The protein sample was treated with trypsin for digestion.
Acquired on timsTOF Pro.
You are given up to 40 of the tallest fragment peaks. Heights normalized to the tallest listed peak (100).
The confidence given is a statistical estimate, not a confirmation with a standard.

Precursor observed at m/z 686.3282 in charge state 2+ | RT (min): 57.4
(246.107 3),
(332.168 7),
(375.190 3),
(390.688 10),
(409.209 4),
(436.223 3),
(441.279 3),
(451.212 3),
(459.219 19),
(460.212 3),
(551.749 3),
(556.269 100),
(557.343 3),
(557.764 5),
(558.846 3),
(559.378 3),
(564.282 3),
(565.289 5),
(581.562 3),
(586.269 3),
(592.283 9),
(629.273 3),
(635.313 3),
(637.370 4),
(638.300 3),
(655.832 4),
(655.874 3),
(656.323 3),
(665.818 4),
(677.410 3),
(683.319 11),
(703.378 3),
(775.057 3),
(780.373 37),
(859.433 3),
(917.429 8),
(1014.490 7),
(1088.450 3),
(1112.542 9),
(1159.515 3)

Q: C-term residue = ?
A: Arginine (R).

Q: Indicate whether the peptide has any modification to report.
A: Yes, the following: carbamidomethylation on C8.

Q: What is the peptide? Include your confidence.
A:
- PYPPHPPC(cam)PPGR: 99%

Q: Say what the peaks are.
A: 332.17 = internal-PPH, 390.69 = y7^2, 409.21 = y4-NH3, 459.22 = y8^2, 556.27 = y10^2, 564.28 = a5, 586.27 = y5, 592.28 = b5, 683.32 = y6, 780.37 = y7, 917.43 = y8, 1014.49 = y9

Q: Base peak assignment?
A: The identity of the m/z 556.269 peak is y10^2: the last 10 residues (PPHPPCPPGR), charge 2+.

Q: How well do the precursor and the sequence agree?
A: -9.9 ppm, based on a calculated m/z of 686.3350.

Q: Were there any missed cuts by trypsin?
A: None.

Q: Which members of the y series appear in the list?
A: y5, y6, y7, y8, y9 and y10.